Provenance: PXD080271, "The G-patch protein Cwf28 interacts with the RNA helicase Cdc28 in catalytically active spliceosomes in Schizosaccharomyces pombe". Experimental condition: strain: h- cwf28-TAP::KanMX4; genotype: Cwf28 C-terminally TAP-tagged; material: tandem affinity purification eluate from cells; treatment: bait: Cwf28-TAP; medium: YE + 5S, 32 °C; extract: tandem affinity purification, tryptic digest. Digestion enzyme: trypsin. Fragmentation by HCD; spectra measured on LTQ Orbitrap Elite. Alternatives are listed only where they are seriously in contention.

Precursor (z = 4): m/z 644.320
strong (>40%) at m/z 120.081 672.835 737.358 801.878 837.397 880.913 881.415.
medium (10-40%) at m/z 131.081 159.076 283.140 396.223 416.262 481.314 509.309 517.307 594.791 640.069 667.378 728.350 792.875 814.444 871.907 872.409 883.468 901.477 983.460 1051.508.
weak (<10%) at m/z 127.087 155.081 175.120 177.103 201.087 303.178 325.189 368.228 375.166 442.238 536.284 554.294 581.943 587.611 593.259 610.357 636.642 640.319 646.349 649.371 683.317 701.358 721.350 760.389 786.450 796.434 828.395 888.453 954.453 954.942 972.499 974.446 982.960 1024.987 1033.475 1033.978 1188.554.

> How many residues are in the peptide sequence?
23 residues long.

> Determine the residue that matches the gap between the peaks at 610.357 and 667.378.
Difference 57.021, in line with glycine (G) (residue mass 57.021).

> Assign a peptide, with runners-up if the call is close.
GPQLITGFSAEEGVHYQNETIQR 0.95

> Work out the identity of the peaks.
120.081: Imm-F; 127.087: a2; 131.081: internal TG-CO; 155.081: b2; 159.076: internal TG; 175.120: y1; 201.087: internal AE; 283.140: b3; 303.178: y2; 368.228: a4; 396.223: b4; 416.262: y3; 481.314: a5; 509.309: b5; 517.307: y4; 587.611: y15+++; 594.791: y9++; 610.357: b6; 636.642: y16+++; 640.069: p-NH3++++; 640.319: p-NH3++++ 13C; 646.349: y5; 649.371: b7-H2O; 667.378: b7; 672.835: y11++; 728.350: y12-H2O++; 737.358: y12++; 760.389: y6; 786.450: a8; 792.875: y13-H2O++; 796.434: b8-H2O; 801.878: y13++; 814.444: b8; 828.395: y14-H2O++; 837.397: y14++; 871.907: y15-H2O++; 872.409: y15-NH3++; 880.913: y15++; 881.415: y15++ 13C; 883.468: b9-H2O; 888.453: y7; 901.477: b9; 954.453: y16++; 974.446: y17-NH3++; 982.960: y17++; 983.460: y17++ 13C; 1033.475: y18++; 1033.978: y18++ 13C; 1051.508: y8

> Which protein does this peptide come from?
Pre-mRNA-splicing factor cwf28 (cwf28, O43031), residues 23 to 45.

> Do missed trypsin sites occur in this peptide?
Missed cleavages: none.